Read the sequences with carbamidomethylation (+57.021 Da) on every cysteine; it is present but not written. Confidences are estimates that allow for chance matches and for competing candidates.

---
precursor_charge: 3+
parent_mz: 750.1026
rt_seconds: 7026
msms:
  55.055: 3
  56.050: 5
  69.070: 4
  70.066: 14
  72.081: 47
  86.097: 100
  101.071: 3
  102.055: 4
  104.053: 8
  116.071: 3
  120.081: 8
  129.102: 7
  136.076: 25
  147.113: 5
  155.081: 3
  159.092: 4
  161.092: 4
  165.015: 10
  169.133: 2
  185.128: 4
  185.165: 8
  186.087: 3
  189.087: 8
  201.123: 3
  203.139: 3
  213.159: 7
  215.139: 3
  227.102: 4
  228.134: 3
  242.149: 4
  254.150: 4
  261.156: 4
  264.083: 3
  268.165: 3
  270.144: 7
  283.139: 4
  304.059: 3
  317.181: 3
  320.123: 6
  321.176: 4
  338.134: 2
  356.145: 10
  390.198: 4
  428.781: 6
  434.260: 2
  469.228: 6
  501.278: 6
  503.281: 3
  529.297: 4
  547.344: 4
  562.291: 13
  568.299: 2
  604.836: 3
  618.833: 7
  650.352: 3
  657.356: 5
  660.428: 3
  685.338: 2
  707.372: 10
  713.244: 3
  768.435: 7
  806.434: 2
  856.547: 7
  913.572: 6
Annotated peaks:
ion	m/z
y1	147.113
y3	321.176
y3^2+	161.092
y4	434.260
y5	547.344
y6	660.428
y8	856.547
y8^2+	428.781
y9	913.572
b2	189.087
b5	501.278
b8	768.435
b11^2+	562.291
b12^2+	618.833
y1-H2O	129.102
b3-H2O	270.144
internal PG	155.081
internal IV-CO	185.165
internal TV	201.123
internal IV	213.159
internal PE	227.102
internal VGP	254.150
internal PGL	268.165
internal PEE-H2O	338.134
internal PEE	356.145
internal LPEE	469.228
internal PEEIV	568.299
P immonium	70.066
V immonium	72.081
L/I immonium	86.097
E immonium	102.055
What it could be:
1. STVGRPGLPEEIVGPVLLLSSK	very high, 99%
Mods: none
Theoretical neutral mass: 2247.2838 Da
Explained intensity: 67%
Backbone bonds with an ion: 12 of 21
Protein: Uncharacterized protein (CNAG_06511, J9VZ56)
Species: Cryptococcus neoformans

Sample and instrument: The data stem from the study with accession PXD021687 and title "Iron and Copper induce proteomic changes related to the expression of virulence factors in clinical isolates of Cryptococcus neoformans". The sample is from Cryptococcus neoformans VNI. Conditions of this sample: strain: clinical isolate 2807 (VNI); material: cytoplasmic protein extract of yeast cells; medium: minimal medium. Protease used: trypsin. Source instrument: Q Exactive HF.